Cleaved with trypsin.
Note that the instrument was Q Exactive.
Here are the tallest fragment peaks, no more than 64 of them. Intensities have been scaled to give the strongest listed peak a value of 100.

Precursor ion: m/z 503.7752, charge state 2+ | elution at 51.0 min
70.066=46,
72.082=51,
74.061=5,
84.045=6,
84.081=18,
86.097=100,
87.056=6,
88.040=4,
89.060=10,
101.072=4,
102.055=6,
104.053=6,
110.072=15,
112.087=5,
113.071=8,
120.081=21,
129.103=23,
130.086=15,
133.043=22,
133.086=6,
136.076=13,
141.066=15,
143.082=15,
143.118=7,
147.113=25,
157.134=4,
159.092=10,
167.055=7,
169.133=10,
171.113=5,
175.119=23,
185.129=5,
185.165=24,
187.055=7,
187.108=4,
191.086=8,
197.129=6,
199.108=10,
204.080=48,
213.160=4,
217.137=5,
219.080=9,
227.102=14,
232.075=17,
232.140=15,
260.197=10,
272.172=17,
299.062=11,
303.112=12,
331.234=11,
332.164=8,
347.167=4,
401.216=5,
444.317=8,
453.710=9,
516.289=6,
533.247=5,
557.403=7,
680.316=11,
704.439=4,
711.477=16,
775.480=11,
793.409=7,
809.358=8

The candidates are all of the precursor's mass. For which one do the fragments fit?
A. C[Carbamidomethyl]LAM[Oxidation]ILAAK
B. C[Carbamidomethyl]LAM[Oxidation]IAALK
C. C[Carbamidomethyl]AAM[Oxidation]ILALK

Result: C, C[Carbamidomethyl]AAM[Oxidation]ILALK.

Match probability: 99%
Marked peaks: {"imm(K-17)": 84.081, "imm(L/I)": 86.097, "imm(M)": 104.053, "y1-18": 129.103, "y1-17": 130.086, "a1": 133.043, "y1": 147.113, "a2": 204.080, "b2": 232.075, "y2": 260.197, "b3": 303.112, "y3": 331.234, "internal AM[Oxidation]I": 332.164, "y4": 444.317, "y5": 557.403, "y6": 704.439, "y7-64": 711.477, "y7": 775.480}